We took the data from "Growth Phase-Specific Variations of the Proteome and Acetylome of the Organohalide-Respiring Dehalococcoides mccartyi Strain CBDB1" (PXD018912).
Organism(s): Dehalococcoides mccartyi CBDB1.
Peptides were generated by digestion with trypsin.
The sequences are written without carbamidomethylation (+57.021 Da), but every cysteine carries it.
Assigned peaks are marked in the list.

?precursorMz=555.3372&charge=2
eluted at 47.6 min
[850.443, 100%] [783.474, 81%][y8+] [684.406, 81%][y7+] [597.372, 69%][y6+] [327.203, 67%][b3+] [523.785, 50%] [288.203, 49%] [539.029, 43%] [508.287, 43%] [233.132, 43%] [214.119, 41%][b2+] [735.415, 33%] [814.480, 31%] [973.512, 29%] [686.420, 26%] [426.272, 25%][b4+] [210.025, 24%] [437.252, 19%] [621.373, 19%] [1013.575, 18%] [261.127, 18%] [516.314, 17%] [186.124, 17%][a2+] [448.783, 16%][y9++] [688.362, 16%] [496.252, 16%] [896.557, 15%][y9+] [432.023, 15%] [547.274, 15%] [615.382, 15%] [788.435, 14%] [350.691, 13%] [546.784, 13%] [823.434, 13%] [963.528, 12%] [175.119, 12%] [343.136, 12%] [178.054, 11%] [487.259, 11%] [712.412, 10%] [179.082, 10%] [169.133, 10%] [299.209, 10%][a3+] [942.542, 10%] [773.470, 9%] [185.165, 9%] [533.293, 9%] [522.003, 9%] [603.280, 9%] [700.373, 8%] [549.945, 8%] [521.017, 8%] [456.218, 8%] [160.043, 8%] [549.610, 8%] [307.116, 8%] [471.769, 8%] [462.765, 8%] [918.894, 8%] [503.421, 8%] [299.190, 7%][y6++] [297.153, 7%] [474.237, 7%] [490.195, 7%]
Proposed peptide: [Carbamyl]-GLIVSPPKAGK
How sure: 25%
Neutral mass: 1108.660 Da